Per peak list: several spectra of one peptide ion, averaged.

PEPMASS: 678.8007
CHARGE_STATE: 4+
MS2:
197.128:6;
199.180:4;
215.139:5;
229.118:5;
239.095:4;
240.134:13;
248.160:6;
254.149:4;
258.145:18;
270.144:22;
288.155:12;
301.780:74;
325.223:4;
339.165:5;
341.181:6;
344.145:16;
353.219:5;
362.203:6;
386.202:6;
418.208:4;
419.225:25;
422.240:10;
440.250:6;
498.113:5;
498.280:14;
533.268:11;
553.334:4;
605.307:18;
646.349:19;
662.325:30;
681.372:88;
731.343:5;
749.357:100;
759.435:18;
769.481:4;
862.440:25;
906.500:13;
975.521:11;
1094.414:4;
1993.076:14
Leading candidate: VASISLPT[Phospho]SCASAGT[Phospho]QCLISGWGNTK
Certainty: doubtful, 10%
Other contenders: VASISLPTSCAS[Phospho]AGT[Phospho]QCLISGWGNTK (doubtful, 10%); VASIS[Phospho]LPTSCASAGT[Phospho]QCLISGWGNTK (doubtful, 10%); VASISLPTS[Phospho]CASAGT[Phospho]QCLISGWGNTK (doubtful, 10%); something unlisted (tentative, 60%)
The fragments leave the site open.
Assignments, taking the likeliest candidate:
- b3-H2O, 240.134
- y2, 248.160
- b3, 258.145
- int. SIS-H2O, 270.144
- int. SIS, 288.155
- b4-H2O, 353.219
- y3, 362.203
- y4, 419.225
- b5-H2O, 440.250
- b6-H2O, 553.334
- y5, 605.307
- y6, 662.325
- y7-H2O, 731.343
- y7, 749.357
- y8, 862.440
- y9, 975.521

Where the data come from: The biological material was derived from Escherichia coli. Ion dissociation was performed by HCD.